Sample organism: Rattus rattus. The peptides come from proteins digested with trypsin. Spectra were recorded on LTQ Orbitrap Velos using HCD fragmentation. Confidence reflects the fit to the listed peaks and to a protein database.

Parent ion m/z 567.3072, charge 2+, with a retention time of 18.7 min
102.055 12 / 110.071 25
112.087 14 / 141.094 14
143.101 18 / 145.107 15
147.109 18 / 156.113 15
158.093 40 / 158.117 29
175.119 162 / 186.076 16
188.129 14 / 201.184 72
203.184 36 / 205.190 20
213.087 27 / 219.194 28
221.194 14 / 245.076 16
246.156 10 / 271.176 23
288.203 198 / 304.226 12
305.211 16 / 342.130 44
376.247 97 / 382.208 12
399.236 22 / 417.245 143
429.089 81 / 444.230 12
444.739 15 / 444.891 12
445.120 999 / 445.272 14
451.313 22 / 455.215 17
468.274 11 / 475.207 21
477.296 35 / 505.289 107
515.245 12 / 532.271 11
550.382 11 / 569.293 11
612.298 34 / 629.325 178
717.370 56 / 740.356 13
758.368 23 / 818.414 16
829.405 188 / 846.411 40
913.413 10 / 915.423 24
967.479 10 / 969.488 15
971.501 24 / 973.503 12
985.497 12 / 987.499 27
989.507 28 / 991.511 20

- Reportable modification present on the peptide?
  Yes (an iTRAQ 8-plex tag on the N-terminus).

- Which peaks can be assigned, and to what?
  175.119 y1, 288.203 y2, 417.245 y3, 532.271 y4, 629.325 y5, 758.368 y6, 376.247 b1, 505.289 b2, 717.370 b4, 846.411 b5, 158.093 y1-NH3, 271.176 y2-NH3, 399.236 y3-H2O, 515.245 y4-NH3, 612.298 y5-NH3, 740.356 y6-H2O, 477.296 a2, 818.414 a5, 342.130 EPD internal, 455.215 PDEL internal, 102.055 imm. E, 112.087 imm. R-NH3, 305.211 whole tag

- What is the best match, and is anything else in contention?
  (itraq8)-AEPDELR (confidence 99%)